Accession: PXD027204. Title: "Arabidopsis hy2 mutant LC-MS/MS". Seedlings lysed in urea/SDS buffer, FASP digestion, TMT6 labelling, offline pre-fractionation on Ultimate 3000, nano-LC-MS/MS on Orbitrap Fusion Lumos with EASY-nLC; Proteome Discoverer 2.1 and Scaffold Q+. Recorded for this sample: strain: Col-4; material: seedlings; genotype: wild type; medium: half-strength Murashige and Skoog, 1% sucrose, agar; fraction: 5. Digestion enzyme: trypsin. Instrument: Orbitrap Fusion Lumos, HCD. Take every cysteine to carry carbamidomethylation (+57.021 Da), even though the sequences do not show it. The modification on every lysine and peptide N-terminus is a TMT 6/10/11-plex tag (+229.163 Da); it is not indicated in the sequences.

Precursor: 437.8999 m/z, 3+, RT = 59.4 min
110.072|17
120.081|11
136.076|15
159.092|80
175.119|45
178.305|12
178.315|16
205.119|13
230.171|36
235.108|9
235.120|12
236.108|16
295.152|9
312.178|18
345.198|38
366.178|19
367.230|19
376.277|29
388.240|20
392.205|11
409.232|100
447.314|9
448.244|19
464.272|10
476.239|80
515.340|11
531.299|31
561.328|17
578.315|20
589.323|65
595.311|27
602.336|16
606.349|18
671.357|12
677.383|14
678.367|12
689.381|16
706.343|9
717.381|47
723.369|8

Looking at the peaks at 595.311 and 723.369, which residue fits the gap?
The gap is 128.058, which matches glutamine (Q), residue mass 128.059.

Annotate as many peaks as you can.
[(175.119, "y1"), (312.178, "y2"), (409.232, "y3"), (205.119, "y3++"), (595.311, "y4"), (723.369, "y5"), (345.198, "b1"), (476.239, "b2"), (589.323, "b3"), (717.381, "b4"), (295.152, "y2-NH3"), (392.205, "y3-NH3"), (706.343, "y5-NH3"), (448.244, "a2"), (561.328, "a3"), (235.120, "internal PH"), (110.072, "imm H"), (159.092, "imm W"), (230.171, "cleaved tag")]

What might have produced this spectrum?
DMLQWPHR (confidence 99%)

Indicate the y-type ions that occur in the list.
y1, y2, y3, y4 and y5.